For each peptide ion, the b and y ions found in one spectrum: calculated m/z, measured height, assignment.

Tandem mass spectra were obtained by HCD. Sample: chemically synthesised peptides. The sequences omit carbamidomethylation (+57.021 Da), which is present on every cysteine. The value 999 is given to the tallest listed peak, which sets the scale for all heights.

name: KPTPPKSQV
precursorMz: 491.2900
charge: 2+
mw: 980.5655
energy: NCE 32
Mz: [118.086, 226.155, 246.145, 327.203, 328.192, 333.177, 368.721, 427.243, 432.751, 461.272, 521.308, 558.325, 649.403, 655.377, 756.425, 853.478]
I: [10, 340, 20, 70, 170, 30, 20, 100, 50, 20, 30, 130, 80, 999, 200, 200]
label: ["y1", "b2", "y2", "b3", "y6²⁺", "y3", "b7²⁺", "y8²⁺", "b8²⁺", "y4", "b5", "y5", "b6", "y6", "y7", "y8"]

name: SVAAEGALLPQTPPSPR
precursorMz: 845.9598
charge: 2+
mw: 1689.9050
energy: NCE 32
Mz: [187.108, 258.145, 272.172, 329.182, 456.257, 458.225, 515.246, 553.309, 586.283, 654.357, 699.367, 782.416, 812.451, 879.468, 992.552, 1105.636, 1176.674, 1233.695, 1362.738, 1433.775, 1504.812]
I: [70, 120, 40, 40, 10, 10, 10, 250, 60, 60, 40, 20, 10, 999, 250, 170, 60, 180, 70, 30, 20]
label: ["b2", "b3", "y2", "b4", "y4", "b5", "b6", "y5", "b7", "y6", "b8", "y7", "b9", "y8", "y9", "y10", "y11", "y12", "y13", "y14", "y15"]

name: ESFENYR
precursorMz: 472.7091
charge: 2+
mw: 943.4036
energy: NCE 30
Mz: [175.119, 217.082, 338.182, 364.672, 452.225, 581.268, 728.336, 815.368]
I: [190, 60, 320, 100, 889, 999, 579, 160]
label: ["y1", "b2", "y2", "y5²⁺", "y3", "y4", "y5", "y6"]

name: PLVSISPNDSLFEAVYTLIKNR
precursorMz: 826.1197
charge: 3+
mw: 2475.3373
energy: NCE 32
Mz: [175.119, 211.144, 289.162, 310.213, 397.245, 417.257, 454.272, 530.341, 539.324, 597.361, 643.425, 677.380, 744.473, 777.438, 907.536, 940.499, 984.015, 1006.604, 1040.557, 1077.641, 1084.073, 1133.608, 1206.684, 1353.753]
I: [290, 999, 100, 210, 190, 230, 90, 150, 80, 100, 180, 90, 370, 110, 649, 490, 490, 380, 120, 400, 100, 180, 370, 430]
label: ["y1", "b2", "y2", "b3", "b4", "y3", "y7²⁺", "y4", "y9²⁺", "b6", "y5", "y11²⁺", "y6", "y13²⁺", "y7", "y16²⁺", "y17²⁺", "y8", "y18²⁺", "y9", "y19²⁺", "y20²⁺", "y10", "y11"]

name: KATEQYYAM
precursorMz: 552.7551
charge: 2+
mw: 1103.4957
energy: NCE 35
Mz: [150.058, 200.139, 221.095, 279.648, 301.187, 361.179, 384.159, 430.230, 558.288, 721.352, 884.415, 955.452]
I: [999, 30, 440, 30, 20, 20, 10, 30, 130, 260, 100, 50]
label: ["y1", "b2", "y2", "b5²⁺", "b3", "b6²⁺", "y3", "b4", "b5", "b6", "b7", "b8"]

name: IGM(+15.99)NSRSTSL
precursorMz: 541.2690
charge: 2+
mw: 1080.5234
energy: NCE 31
Mz: [132.102, 171.113, 219.134, 318.148, 432.206, 456.216, 475.722, 484.727, 563.315, 650.347, 675.324, 762.356, 764.390, 863.404, 911.425, 950.436, 968.447]
I: [150, 120, 250, 60, 30, 60, 30, 40, 80, 160, 40, 50, 569, 130, 180, 110, 999]
label: ["y1", "b2", "y2", "b3", "b8²⁺", "y8²⁺", "b9²⁺", "y9²⁺", "y5", "y6", "b6", "b7", "y7", "b8", "y8", "b9", "y9"]